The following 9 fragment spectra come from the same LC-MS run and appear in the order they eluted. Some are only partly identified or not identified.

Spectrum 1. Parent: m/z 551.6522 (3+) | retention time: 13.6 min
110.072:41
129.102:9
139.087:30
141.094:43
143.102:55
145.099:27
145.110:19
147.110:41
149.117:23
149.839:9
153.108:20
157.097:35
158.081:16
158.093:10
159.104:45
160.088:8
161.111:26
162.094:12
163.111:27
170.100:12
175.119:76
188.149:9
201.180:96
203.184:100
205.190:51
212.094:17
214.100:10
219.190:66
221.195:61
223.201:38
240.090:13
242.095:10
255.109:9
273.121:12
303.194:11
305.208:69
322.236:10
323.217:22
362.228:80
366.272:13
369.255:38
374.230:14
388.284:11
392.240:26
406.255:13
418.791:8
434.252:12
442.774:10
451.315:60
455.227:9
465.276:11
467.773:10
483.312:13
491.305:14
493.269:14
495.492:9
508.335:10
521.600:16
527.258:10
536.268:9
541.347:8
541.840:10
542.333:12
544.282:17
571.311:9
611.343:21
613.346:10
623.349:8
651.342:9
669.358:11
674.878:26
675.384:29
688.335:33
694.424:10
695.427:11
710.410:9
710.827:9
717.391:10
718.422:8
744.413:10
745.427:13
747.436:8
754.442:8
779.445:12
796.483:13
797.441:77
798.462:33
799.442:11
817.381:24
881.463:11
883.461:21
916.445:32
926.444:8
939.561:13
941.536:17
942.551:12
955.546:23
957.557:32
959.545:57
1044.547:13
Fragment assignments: y1-NH3+ (158.093), y1+ (175.119), b1++ (369.255), b2++ (418.791), b3++ (483.312), y5-NH3+ (527.258), y5+ (544.282), y7+ (688.335), y8+ (817.381), y9+ (916.445)
Leading candidate: [+304.2054]-K[+304.2054]VEGSPSQGR
Match probability: 55%
Precursor neutral mass: 1651.935 Da

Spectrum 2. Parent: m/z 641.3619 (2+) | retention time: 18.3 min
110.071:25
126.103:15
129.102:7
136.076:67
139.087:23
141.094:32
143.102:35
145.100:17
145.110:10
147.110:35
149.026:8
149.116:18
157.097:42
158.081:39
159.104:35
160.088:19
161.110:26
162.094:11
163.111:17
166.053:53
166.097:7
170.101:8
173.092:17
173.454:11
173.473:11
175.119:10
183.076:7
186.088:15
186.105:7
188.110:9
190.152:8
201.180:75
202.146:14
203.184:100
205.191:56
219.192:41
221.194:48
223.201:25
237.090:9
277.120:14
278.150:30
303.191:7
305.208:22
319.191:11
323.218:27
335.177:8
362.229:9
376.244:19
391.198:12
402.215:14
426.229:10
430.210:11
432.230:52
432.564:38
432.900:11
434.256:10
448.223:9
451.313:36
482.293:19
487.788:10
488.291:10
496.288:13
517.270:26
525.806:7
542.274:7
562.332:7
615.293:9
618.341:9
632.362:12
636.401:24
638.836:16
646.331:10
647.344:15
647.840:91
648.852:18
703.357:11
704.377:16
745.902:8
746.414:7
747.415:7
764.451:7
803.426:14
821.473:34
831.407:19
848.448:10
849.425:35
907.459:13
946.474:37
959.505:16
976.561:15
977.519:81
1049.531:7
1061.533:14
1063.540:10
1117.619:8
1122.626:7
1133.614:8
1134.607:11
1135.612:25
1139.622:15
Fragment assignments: imm(Y) (136.076), y1+ (451.313), precursor-H2O++ (632.362), y3+ (636.401), b5+ (646.331), b6+ (703.357), y4+ (764.451), y5+ (821.473), b7+ (831.407)
Leading candidate: [+42.0106]-VYRGQGQK[+304.2054]
Match probability: 75%
Precursor neutral mass: 1280.709 Da

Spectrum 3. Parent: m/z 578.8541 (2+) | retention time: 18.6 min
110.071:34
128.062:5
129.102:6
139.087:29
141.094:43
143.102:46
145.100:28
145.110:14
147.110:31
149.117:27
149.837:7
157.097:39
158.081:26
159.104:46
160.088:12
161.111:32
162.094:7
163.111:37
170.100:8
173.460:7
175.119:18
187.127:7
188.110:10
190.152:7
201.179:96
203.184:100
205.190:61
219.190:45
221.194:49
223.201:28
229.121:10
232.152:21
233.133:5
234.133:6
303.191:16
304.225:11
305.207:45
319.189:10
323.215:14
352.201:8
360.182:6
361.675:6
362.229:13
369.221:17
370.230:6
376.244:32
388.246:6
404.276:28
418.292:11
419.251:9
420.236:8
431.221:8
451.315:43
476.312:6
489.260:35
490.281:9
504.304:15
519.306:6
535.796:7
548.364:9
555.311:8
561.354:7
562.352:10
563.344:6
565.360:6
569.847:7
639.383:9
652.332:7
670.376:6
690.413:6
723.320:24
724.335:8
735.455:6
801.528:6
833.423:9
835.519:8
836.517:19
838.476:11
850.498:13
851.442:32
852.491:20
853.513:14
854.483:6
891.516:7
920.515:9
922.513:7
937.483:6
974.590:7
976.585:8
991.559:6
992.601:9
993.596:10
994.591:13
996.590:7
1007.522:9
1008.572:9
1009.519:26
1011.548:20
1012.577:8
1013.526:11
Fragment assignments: none
Leading candidate: unassigned
Precursor neutral mass: 1155.694 Da

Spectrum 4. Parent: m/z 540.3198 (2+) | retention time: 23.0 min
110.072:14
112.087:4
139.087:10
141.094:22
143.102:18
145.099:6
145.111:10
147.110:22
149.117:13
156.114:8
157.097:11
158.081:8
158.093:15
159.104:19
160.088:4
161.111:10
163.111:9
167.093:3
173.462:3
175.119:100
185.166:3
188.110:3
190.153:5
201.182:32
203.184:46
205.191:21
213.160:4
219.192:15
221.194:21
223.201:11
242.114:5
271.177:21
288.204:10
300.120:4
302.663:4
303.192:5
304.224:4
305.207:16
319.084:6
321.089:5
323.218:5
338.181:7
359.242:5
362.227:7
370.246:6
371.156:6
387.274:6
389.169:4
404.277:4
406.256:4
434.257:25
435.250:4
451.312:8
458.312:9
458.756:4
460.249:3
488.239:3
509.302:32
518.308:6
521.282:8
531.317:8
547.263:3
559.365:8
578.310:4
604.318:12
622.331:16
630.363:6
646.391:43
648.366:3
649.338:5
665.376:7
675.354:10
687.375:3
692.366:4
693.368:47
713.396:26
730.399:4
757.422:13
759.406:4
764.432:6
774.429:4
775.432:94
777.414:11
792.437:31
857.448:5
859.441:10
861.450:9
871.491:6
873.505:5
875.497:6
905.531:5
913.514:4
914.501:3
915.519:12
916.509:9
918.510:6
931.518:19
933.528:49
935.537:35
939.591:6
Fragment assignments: none
Leading candidate: unidentified
Precursor neutral mass: 1078.625 Da

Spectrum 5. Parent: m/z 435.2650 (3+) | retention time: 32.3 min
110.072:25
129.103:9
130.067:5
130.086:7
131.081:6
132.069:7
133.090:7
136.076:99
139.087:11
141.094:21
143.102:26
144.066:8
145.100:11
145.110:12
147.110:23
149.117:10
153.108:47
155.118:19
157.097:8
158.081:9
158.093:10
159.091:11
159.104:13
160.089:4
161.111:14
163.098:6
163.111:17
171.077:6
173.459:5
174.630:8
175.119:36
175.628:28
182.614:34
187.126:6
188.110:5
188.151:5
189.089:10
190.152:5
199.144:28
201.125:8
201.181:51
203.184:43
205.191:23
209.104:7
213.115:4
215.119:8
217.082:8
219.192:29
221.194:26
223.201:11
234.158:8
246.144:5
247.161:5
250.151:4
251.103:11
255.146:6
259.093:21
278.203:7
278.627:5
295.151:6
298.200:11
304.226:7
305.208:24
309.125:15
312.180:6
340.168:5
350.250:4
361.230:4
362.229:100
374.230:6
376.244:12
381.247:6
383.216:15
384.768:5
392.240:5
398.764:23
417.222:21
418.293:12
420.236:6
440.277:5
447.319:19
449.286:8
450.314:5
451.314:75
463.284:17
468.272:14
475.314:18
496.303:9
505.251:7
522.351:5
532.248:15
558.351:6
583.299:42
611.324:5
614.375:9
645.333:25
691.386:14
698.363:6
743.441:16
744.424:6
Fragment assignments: none
Leading candidate: unidentified
Precursor neutral mass: 1302.773 Da

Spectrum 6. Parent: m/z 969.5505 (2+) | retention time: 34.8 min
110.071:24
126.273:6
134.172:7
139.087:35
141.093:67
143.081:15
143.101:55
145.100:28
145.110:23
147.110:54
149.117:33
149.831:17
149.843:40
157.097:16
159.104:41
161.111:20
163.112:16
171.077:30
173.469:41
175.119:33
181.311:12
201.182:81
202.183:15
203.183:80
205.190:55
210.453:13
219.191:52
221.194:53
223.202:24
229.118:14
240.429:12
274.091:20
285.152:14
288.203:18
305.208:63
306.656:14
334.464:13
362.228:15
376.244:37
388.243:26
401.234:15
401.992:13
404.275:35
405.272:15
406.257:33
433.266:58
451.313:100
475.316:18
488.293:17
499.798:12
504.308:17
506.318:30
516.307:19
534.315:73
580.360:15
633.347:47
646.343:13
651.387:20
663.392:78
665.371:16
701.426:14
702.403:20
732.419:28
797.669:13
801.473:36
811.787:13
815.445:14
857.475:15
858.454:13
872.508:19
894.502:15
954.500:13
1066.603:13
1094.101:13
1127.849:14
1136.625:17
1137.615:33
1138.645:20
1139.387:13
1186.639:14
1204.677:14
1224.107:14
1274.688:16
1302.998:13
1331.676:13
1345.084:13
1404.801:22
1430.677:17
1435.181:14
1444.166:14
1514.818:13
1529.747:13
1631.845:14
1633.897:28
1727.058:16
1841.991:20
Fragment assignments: cleaved tag (305.208), b1+ (406.257), y1+ (451.313), a2+ (506.318), b2-H2O+ (516.307), b2+ (534.315), y2+ (580.360), y3+ (651.387), b4+ (702.403), b5+ (801.473), b6+ (872.508), y6+ (894.502), y8+ (1066.603), y9+ (1137.615), y12+ (1404.801), y13-H2O+ (1514.818)
Leading candidate: [+304.2054]-TQPAVATAATAAEK[+304.2054]
Match probability: 85%
Precursor neutral mass: 1937.086 Da

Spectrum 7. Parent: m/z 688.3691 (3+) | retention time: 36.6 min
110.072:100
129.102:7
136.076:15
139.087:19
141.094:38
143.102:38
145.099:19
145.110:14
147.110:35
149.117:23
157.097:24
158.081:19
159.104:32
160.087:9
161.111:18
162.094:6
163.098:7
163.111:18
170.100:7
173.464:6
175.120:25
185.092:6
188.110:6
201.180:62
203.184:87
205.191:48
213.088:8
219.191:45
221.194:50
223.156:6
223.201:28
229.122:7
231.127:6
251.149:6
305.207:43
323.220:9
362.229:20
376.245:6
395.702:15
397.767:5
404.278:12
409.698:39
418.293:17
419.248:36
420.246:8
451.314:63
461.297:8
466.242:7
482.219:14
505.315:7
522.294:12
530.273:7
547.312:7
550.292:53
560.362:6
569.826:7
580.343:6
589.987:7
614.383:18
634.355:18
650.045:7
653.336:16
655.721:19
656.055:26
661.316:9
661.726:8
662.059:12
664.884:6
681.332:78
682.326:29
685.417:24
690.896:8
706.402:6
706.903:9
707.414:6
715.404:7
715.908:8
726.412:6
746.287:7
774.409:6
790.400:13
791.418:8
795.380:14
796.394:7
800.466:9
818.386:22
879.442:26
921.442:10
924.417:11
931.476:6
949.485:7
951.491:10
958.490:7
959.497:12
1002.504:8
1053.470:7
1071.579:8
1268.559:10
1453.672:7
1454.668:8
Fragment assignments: y1+ (175.120), b1+ (362.229), b2++ (397.767), y3+ (482.219), b9++ (791.418), y6+ (795.380), y7+ (924.417), y8+ (1053.470)
Leading candidate: [+304.2054]-GK[+304.2054]SEEELAEC[+57.0215]FR
Match probability: 30%
Precursor neutral mass: 2062.085 Da

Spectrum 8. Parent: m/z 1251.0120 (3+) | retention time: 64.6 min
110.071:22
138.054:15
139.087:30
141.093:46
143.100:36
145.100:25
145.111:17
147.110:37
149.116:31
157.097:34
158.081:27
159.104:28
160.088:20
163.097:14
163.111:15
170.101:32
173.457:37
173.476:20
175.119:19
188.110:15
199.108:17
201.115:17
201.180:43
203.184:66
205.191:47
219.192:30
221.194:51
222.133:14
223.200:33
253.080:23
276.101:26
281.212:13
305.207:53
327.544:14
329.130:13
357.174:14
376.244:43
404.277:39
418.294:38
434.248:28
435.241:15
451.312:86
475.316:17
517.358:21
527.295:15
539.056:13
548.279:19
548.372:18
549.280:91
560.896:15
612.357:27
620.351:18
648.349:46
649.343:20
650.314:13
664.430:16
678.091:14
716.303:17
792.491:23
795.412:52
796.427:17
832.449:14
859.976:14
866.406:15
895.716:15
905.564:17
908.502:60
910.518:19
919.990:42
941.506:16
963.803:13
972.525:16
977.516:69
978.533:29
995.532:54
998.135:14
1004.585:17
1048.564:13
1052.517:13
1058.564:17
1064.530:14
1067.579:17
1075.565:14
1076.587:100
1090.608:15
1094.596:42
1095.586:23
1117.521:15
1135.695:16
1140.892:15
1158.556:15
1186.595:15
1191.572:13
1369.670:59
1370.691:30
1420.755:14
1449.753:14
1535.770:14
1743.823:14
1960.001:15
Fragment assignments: none
Leading candidate: unassigned
Precursor neutral mass: 3750.014 Da

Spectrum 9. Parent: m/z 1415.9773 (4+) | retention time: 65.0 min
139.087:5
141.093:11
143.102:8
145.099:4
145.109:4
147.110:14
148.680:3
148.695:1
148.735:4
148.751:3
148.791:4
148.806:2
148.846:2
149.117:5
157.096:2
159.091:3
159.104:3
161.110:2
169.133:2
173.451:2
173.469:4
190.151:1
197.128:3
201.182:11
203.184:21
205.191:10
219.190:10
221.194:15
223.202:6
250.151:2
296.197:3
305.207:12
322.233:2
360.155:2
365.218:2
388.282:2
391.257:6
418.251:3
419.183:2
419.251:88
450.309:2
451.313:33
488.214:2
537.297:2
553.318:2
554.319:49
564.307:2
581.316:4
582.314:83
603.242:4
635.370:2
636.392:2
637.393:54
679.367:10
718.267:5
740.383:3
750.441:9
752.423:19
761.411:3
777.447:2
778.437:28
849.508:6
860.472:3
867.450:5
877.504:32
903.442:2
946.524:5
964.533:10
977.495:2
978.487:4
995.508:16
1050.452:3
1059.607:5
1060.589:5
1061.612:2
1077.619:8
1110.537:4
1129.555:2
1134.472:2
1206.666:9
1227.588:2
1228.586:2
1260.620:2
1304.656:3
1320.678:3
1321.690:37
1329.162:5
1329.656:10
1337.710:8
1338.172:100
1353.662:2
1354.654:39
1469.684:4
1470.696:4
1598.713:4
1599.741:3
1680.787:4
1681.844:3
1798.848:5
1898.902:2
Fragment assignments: none
Leading candidate: unassigned
Precursor neutral mass: 5659.880 Da

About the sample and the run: This sample is of Sus scrofa domesticus origin. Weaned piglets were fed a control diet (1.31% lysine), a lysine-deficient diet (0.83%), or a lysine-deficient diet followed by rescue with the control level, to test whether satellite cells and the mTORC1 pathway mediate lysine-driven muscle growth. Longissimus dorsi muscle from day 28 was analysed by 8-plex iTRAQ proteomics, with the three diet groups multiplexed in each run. Cleaved with trypsin. Mass spectrometer Orbitrap Fusion, fragmentation HCD.